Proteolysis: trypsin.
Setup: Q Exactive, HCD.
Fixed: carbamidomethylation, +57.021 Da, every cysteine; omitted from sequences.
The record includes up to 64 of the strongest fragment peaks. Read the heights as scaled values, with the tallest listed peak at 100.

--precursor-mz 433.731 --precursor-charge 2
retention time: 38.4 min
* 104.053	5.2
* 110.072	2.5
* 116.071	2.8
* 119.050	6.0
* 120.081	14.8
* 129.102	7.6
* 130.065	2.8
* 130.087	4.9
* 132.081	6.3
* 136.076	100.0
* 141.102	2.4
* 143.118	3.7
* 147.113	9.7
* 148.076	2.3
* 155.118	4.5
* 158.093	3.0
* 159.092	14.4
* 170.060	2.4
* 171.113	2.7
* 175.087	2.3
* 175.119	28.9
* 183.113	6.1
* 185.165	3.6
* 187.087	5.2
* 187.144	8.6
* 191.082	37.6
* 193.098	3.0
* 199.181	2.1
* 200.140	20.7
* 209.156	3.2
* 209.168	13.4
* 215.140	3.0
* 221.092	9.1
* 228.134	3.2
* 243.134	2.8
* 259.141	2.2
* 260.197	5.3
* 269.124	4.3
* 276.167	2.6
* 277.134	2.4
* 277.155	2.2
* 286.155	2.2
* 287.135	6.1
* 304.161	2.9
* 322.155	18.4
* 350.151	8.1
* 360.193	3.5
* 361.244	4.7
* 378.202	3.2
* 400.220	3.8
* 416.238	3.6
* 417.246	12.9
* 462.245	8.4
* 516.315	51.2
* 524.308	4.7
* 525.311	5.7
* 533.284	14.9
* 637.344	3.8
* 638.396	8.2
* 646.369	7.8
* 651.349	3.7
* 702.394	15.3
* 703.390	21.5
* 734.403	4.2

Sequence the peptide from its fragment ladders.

The precursor, m/z 433.731 with charge state 2+, has neutral mass 865.447 Da.

y ladder as read from the C-terminus, with water plus a proton (19.018) as the base:
y1 175.119: +156.101 = R
y2 276.167: +101.048 = T
y3 462.245: +186.078 = W
y4 533.284: +71.039 = A
y5 646.369: +113.085 = L/I
y6 703.390: +57.021 = G
The whole peptide (MH+) lies 163.06 above the last y ion, matching Y

Calculated mass 865.445 Da; matched peptide YGLAWTR. The masses do not tell L from I, so that choice is not read from the ladders.

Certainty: firm, 99%
Annotated peaks: 136.076 [imm(Y)], 158.093 [y1-NH3+], 159.092 [imm(W)], 175.119 [y1+], 193.098 [a2+], 221.092 [b2+], 259.141 [y2-NH3+], 276.167 [y2+], 462.245 [y3+], 533.284 [y4+], 646.369 [y5+], 703.390 [y6+]